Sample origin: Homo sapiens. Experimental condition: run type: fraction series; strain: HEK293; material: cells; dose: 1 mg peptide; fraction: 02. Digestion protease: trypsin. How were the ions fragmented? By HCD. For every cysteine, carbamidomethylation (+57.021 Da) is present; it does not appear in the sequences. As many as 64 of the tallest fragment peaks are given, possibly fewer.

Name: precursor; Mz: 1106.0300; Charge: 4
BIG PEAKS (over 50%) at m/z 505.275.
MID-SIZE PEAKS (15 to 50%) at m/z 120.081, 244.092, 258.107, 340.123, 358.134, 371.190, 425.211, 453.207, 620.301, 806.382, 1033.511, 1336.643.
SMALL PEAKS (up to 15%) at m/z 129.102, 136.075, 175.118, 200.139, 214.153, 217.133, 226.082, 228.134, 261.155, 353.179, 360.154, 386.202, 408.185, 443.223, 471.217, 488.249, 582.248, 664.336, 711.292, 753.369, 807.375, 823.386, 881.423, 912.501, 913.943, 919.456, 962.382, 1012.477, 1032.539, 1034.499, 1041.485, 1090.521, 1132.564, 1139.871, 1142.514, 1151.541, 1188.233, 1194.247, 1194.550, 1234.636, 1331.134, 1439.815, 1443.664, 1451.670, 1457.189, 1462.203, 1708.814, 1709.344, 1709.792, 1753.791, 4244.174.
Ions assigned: y2 (261.155), y4 (505.275), y5 (620.301), y6 (806.382), y7 (919.456), y8 (1033.511), y9 (1132.564), y11 (1336.643), y12 (1451.670), y16 (1753.791), y27+++ (1012.477), y31++ (1708.814), b2 (244.092), b3 (358.134), b4 (471.217), y1-H2O (129.102), y4-NH3 (488.249), b2-H2O (226.082), b3-H2O (340.123), b4-H2O (453.207), b5-H2O (582.248), b6-NH3 (711.292), b7-H2O (823.386), a4 (443.223), internal-NI-CO (200.139), internal-NI (228.134), internal-EQ (258.107), internal-IEQ-H2O (353.179), internal-DPF (360.154), internal-IEQ (371.190), internal-NAIS (386.202), immonium F (120.081), immonium Y (136.075)
Best candidate: ENNIEQIYPVNAISFHNIHNTFATGGSDGFVNIWDPFNK picked at isotope +1 (90%)
Calculated mass: 4419.0985 Da
Explained intensity: 69%
Bond coverage: 15 of 38
Protein: Mitotic checkpoint protein BUB3 (BUB3, O43684)
Location: 228-266
Stretches of unproven order: E1-N2, E5-Y8, P9-A12, I13-A23, T24-S27, G29-F30, P36-F37, N38-K39